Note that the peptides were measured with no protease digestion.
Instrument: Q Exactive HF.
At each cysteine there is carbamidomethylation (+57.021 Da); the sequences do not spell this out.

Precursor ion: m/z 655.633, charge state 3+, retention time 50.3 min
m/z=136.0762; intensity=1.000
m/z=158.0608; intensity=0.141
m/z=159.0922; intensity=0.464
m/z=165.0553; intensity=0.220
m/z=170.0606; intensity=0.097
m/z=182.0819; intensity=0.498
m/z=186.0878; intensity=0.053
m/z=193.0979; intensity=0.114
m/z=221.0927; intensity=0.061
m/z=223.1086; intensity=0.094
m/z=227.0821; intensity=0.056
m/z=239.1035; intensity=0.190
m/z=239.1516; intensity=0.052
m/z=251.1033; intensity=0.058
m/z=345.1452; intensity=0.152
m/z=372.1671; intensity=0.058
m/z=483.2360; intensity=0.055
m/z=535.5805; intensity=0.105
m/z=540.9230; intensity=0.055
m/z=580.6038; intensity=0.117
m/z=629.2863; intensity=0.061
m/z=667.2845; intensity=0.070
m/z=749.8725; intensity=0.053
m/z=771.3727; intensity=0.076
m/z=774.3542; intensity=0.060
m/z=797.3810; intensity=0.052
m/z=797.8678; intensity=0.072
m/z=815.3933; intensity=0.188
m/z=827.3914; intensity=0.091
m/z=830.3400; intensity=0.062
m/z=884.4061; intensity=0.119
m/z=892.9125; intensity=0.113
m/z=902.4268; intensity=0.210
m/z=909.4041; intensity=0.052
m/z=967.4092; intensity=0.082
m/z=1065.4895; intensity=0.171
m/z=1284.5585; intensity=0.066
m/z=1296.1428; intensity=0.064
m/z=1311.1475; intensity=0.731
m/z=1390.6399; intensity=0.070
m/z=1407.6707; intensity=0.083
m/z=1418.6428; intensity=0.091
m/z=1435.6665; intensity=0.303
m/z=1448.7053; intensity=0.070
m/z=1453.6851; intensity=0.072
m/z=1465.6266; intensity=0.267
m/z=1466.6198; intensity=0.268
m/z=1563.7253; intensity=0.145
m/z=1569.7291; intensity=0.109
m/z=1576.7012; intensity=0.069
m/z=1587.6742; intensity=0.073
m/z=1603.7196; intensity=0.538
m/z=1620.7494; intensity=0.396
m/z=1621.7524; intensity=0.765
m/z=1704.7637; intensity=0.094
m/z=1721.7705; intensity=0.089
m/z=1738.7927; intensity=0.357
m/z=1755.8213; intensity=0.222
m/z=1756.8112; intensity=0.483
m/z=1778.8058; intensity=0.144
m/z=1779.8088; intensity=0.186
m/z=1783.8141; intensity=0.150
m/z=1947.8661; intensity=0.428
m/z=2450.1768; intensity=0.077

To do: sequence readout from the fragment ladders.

Given a precursor m/z of 655.633 and a charge of 3+, the neutral mass equals 1963.877 Da.

y ladder as read from the C-terminus, with water plus a proton (19.018) as the base:
y1 182.0819: +163.0641 = Y
y2 345.1452: +163.0633 = Y
y? 667.2845: +322.1393 = residues not identified by this step
y? 830.3400: +163.0555 = Y
y? 967.4092: +137.0692 = H
y? 1465.6266: +498.2174 = residues not identified by this step
y? 1721.7705: +256.1439 = possibly K + Q (order not shown)
y? 1778.8058: +57.0353 = G
Step from the final y ion to the whole peptide (MH+): 186.08 = W

b-ion series, N-terminus onward, starting at 1.007 (a proton):
b? 372.1671: +371.1598 = residues not identified by this step
b? 1435.6665: +1063.4994 = residues not identified by this step
b? 1563.7253: +128.0588 = Q
b? 1620.7494: +57.0241 = G
b? 1783.8141: +163.0647 = Y
Delta (MH+ - H2O - last b): 163.06 = Y

Given the precursor mass, the b ion at 372.1671 and the y ion at 1721.7705 break bonds that are 128.05 apart: Q
Given the precursor mass, the b ion at 372.1671 and the y ion at 1465.6266 break bonds that are 128.10 apart: K
Given the precursor mass, the b ion at 1435.6665 and the y ion at 667.2845 break bonds that are 137.06 apart: H

Reading, N- to C-terminus: WGQK(498.2174 Da)HYHQGYY (unresolved stretches are given as masses).

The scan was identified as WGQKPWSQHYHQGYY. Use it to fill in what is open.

498.2174 = PWSQ (calculated 498.223)
Calculated mass 1963.875 Da; observed 1963.877 Da.

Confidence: very strong, 99%
Explained peaks: 182.0819 [y1] | 345.1452 [y2] | 667.2845 [y5] | 830.3400 [y6] | 967.4092 [y7] | 1465.6266 [y11] | 1721.7705 [y13] | 1778.8058 [y14] | 372.1671 [b3] | 1435.6665 [b11] | 1563.7253 [b12] | 1620.7494 [b13] | 1783.8141 [b14] | 1576.7012 [y12-NH3] | 1704.7637 [y13-NH3] | 483.2360 [b4-NH3] | 1418.6428 [b11-NH3] | 1603.7196 [b13-NH3] | 1407.6707 [a11] | 1755.8213 [a14] | 186.0878 [internal GQ] | 193.0979 [internal GY-CO] | 221.0927 [internal GY] | 136.0762 [imm(Y)] | 159.0922 [imm(W)] | 1466.6198 [y11 isotope] | 1621.7524 [b13 isotope] | 1779.8088 [y14 isotope]